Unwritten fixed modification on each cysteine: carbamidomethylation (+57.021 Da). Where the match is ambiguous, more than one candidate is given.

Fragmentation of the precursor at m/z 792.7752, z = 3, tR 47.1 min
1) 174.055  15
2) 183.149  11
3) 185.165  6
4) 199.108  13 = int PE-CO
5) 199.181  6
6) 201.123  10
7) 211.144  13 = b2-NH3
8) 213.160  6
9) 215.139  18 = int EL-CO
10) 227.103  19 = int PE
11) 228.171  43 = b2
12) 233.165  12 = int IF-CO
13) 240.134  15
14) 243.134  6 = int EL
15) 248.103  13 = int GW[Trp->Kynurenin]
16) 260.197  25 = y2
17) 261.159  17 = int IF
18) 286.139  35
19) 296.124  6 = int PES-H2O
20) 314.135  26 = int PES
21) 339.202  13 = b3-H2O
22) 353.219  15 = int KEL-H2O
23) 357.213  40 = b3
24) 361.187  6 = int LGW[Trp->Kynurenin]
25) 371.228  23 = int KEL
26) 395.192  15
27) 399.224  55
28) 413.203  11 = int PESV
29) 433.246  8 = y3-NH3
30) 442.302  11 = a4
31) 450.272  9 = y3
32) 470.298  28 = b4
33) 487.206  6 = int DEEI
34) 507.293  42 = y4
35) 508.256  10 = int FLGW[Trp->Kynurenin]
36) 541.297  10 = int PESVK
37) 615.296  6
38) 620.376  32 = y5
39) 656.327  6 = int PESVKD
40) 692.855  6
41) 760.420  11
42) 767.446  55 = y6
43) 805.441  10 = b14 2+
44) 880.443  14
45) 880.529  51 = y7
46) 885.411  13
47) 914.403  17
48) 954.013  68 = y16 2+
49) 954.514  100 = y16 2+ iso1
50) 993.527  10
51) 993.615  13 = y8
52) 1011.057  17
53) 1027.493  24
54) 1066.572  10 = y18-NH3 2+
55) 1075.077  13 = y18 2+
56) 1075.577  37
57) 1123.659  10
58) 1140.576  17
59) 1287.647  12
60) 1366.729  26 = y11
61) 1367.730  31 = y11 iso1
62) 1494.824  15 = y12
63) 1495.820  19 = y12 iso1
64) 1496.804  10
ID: VKELPESVKDEEIIFLGW[Trp->Kynurenin]LK 90%
Share of listed intensity explained: 70% | Cleavages seen: 12 of 19 | Precursor neutral mass: 2375.304 Da | Stretches of unproven order: V1-K2, P5-V8, D10-E12, L19-K20

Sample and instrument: Sample conditions: organism: SEM1b microbial consortium (Ruminiclostridium thermocellum, Coprothermobacter proteolyticus, Methanothermobacter thermautotrophicus and others); material: cells from culture; medium: spruce cellulose medium; time: 13 h. The proteins were cleaved with trypsin. Fragment spectra were generated by HCD and measured on Q Exactive.